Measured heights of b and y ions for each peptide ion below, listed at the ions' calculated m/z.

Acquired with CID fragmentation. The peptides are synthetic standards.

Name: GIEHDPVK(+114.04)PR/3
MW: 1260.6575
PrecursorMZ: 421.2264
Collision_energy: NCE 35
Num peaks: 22
171.113 2 b2
175.119 3 y1
257.658 5 y3^2
272.172 25 y2
276.624 3 b5^2
307.193 3 y4^2
325.151 2 b6^2
355.719 100 y5^2
374.685 5 b7^2
413.233 2 y6^2
437.214 2 b4
481.762 4 y7^2
495.754 33 b8^2
514.310 25 y3
544.280 2 b9^2
546.283 25 y8^2
552.241 45 b5
602.825 1 y9^2
613.378 1 y4
649.294 1 b6
710.431 1 y5
748.362 6 b7

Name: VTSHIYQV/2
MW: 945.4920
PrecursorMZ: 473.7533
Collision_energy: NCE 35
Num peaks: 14
201.123 3 b2
246.145 5 y2
351.184 1 b6^2
409.208 4 y3
415.214 100 b7^2
424.219 2 y7^2
425.214 2 b4
522.292 1 y4
538.298 6 b5
659.351 3 y5
701.362 15 b6
746.383 5 y6
829.420 33 b7
847.431 2 y7

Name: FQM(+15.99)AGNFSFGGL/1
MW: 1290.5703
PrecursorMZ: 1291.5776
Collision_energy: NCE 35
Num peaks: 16
423.170 5 b3
480.245 3 y5
494.207 7 b4
551.228 3 b5
627.314 7 y6
665.271 27 b6
741.357 15 y7
798.378 30 y8
812.340 73 b7
869.415 48 y9
899.372 42 b8
1016.451 89 y10
1046.440 100 b9
1103.462 51 b10
1144.509 5 y11
1160.483 66 b11

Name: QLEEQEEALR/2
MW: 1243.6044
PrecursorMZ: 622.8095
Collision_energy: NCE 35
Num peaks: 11
242.150 12 b2
288.203 50 y2
359.240 100 y3
437.717 12 y7^2
488.283 88 y4
502.238 25 y8^2
617.325 62 y5
745.384 100 y6
874.427 75 y7
1003.469 88 y8
1070.500 12 b9

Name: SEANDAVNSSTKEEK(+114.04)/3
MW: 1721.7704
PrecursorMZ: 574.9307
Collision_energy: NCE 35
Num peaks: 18
217.082 10 b2
261.156 3 y1
288.119 2 b3
461.727 2 y7^2
517.189 1 b5
518.749 5 y8^2
519.241 2 y3
603.802 5 y10^2
647.336 1 y4
661.315 6 y11^2
687.294 1 b7
718.337 11 y12^2
731.818 1 b14^2
748.384 2 y5
753.855 100 y13^2
835.416 2 y6
922.448 1 y7
1036.491 2 y8

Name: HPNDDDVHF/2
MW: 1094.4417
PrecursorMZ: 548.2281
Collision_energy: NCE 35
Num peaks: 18
166.086 6 y1
235.119 29 b2
303.145 16 y2
397.159 4 b7^2
402.214 69 y3
431.172 4 y7^2
464.189 4 b4
465.689 100 b8^2
479.699 65 y8^2
517.241 22 y4
579.216 4 b5
632.267 2 y5
694.243 45 b6
747.294 4 y6
793.311 27 b7
861.337 24 y7
930.370 8 b8
958.390 14 y8

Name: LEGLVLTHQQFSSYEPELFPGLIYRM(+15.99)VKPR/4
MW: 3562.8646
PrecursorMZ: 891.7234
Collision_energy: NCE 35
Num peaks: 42
512.308 1 b5
560.311 2 b10^2
611.347 19 y15^3
625.392 2 b6
633.846 2 b11^2
654.361 2 y16^3
673.392 8 y11^2
677.362 2 b12^2
708.715 2 y17^3
720.878 2 b13^2
726.440 2 b7
737.726 2 y18^3
746.927 7 y12^2
766.737 2 y19^3
802.472 5 y6
803.469 10 y13^2
815.759 2 y20^3
858.446 11 y21^3
863.499 4 b8
866.931 33 b15^2
867.990 10 y14^2
916.516 100 y15^2
946.818 2 y23^3
979.978 2 b17^2
981.037 14 y16^2
991.557 1 b9
1018.195 11 y25^3
1036.520 3 b18^2
1051.218 9 y26^3
1055.542 1 b27^3
1062.569 9 y17^2
1088.913 2 y27^3
1106.085 8 y18^2
1107.920 28 y28^3
1119.616 3 b10
1130.592 1 b29^3
1149.601 11 y19^2
1150.934 9 y29^3
1223.135 2 y20^2
1266.684 3 b11
1353.716 1 b12
1732.854 3 b15